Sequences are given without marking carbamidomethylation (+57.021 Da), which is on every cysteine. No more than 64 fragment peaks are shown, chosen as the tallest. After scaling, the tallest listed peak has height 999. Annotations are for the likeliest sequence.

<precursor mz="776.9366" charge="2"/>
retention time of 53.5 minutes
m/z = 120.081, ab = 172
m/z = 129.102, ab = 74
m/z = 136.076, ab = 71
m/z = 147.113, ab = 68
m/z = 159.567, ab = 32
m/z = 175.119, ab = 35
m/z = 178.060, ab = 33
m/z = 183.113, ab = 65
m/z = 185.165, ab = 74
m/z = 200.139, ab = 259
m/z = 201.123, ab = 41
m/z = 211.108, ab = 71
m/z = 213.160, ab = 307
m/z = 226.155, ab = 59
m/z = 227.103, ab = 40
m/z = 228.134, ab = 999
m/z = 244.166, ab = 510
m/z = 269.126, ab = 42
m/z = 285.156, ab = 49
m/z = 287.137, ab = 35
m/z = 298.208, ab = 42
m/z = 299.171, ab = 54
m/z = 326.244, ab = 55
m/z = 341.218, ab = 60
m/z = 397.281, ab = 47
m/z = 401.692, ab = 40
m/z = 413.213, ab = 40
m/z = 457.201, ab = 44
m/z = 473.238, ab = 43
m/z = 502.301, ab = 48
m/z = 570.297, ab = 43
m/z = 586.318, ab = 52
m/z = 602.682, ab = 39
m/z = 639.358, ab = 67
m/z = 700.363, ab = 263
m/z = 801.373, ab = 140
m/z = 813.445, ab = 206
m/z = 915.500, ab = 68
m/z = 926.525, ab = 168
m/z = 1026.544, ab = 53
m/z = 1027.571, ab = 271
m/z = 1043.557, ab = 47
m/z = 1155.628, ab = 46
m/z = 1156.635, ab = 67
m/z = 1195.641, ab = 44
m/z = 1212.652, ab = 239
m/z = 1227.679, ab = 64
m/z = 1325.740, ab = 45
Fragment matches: y1-H2O = 129.102; y1 = 147.113; a2 = 200.139; b2-NH3 = 211.108; y2-H2O = 226.155; b2 = 228.134; y2 = 244.166; internal GQT-H2O = 269.126; internal NLG = 285.156; internal GQT = 287.137; internal LGQ = 299.171; b3 = 341.218; internal NLGQ = 413.213; internal NLND = 457.201; y4 = 473.238; y5 = 586.318; y6 = 700.363; y7 = 813.445; y8 = 926.525; y9 = 1027.571; y10 = 1155.628; y11-NH3 = 1195.641; y11 = 1212.652; y12 = 1325.740
Match: INLGQTLINLNDPK, almost certain
Modifications: none | Elemental formula: C68H117N19O22 | Mass error: -2.2 ppm | Share of listed intensity explained: 69% | Bond coverage: 11 of 13 | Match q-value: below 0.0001 | Protein: Zinc metalloprotease (CCNA_01955, A0A0H3C7U4) | Location: 354-367 | Measured neutral mass: 1551.859 Da | Residues whose order the peaks leave open: I1-N2, N11-D12

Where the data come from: Taxon: Caulobacter vibrioides. Experimental condition: strain: NA1000 derivative; material: cells; extract: anti-FLAG co-immunoprecipitation after formaldehyde crosslinking. Digested with trypsin. How were the spectra acquired? On Q Exactive Plus, using HCD.